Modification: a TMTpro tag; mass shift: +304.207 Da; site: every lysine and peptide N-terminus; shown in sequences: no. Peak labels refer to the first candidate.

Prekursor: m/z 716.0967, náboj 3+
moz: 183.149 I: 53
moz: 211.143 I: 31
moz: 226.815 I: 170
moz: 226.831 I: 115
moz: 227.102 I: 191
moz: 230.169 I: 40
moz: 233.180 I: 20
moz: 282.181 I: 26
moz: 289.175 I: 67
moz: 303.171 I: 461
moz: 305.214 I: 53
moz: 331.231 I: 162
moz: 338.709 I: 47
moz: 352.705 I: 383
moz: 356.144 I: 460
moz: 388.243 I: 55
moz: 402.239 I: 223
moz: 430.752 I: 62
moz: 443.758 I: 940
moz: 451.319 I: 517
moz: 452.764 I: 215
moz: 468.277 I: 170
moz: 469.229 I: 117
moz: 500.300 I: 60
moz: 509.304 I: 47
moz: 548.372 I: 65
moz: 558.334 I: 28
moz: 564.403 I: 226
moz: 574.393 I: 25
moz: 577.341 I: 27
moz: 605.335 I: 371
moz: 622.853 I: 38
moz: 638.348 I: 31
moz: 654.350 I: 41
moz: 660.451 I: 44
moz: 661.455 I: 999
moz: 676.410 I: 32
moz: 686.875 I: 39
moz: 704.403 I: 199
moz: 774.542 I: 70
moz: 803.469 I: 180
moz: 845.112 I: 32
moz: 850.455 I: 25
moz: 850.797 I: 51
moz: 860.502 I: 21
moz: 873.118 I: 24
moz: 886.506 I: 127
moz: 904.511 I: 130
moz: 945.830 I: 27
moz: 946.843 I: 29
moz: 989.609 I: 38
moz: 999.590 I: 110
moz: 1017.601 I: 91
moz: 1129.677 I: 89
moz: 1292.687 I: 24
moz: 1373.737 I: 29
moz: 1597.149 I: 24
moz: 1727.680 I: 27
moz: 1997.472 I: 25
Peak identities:
183.149 → internal LP-CO
211.143 → internal LP
227.102 → internal PE
303.171 → b2++
305.214 → intact tag
331.231 → y3++
352.705 → b3++
356.144 → internal PEE
402.239 → b4++
443.758 → b5-H2O++
451.319 → y1
452.764 → b5++
468.277 → b1
469.229 → internal LPEE
500.300 → b6-H2O++
509.304 → b6++
564.403 → y2
577.341 → a2
605.335 → b2
661.455 → y3
676.410 → a3
686.875 → b9++
704.403 → b3
774.542 → y4
803.469 → b4
886.506 → b5-H2O
904.511 → b5
989.609 → a6
999.590 → b6-H2O
1017.601 → b6
1129.677 → y7
Top hit: YHVVTLPEELPLK
Chance of being right: 99%
Other candidates: none
Modified residues: only the fixed ones
Error: -0.6 ppm
Intensity explained: 85%
Taxon: Bdellovibrio bacteriovorus

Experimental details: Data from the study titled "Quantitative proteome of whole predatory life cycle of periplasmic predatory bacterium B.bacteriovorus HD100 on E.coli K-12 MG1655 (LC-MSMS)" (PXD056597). Species of origin: Bdellovibrio bacteriovorus HD100. Proteins were proteolysed with trypsin. Data acquired on Orbitrap Fusion Lumos.